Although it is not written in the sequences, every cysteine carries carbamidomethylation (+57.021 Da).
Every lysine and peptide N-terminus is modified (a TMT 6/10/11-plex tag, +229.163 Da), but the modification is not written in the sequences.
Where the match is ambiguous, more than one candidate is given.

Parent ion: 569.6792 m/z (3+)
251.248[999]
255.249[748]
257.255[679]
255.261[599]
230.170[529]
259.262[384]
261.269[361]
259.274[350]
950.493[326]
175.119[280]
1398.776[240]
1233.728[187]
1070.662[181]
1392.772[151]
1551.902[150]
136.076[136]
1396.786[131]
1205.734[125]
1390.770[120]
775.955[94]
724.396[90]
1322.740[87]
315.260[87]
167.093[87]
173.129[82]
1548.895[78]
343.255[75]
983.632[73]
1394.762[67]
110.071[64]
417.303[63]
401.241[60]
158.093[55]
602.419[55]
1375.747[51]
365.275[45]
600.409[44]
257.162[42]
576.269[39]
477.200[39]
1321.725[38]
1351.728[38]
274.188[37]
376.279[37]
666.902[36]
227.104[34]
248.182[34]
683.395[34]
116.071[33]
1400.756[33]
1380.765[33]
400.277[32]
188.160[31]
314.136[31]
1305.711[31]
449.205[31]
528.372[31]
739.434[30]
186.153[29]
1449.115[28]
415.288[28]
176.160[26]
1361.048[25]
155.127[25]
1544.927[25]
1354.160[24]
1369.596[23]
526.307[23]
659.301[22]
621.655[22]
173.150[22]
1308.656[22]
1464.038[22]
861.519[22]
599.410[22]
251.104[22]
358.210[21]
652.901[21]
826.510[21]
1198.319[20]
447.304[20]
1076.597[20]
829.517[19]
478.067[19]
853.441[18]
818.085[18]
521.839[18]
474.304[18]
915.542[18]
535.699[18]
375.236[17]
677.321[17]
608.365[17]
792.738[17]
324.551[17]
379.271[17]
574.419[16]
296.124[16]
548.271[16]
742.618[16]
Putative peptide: LGKPESYVTVR, probability 99%
Mods: only the fixed ones | Molecular formula: C72[13C]8H133N17[15N]2O21 | Calculated mass: 1706.0133 Da | Mass error: +1.5 ppm | Neutral mass: 1706.016 Da | Order taken from the database: none
Fragment annotation: y1 = 175.119, y2 = 274.188, y3 = 375.236, y4 = 474.304, y6 = 724.396, y7 = 853.441, y8 = 950.493, b1 = 343.255, b2 = 400.277, b3++ = 379.271, b5 = 983.632, b6 = 1070.662, b7 = 1233.728, b8++ = 666.902, y1-NH3 = 158.093, y2-NH3 = 257.162, y3-NH3 = 358.210, b7-H2O++ = 608.365, a1 = 315.260, a7 = 1205.734, imm. Y = 136.076, whole tag = 230.170

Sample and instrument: The analysed material came from Mytilus galloprovincialis. Conditions of this sample: material: oocytes; multiplexed conditions: seawater control, DMSO 1.5 M, ethylene glycol 1.5 M, each cryoprotectant with flash freezing or monitored slow freezing; fraction: 6. The proteins underwent trypsin digestion. What were the spectra measured on? LTQ Orbitrap Elite.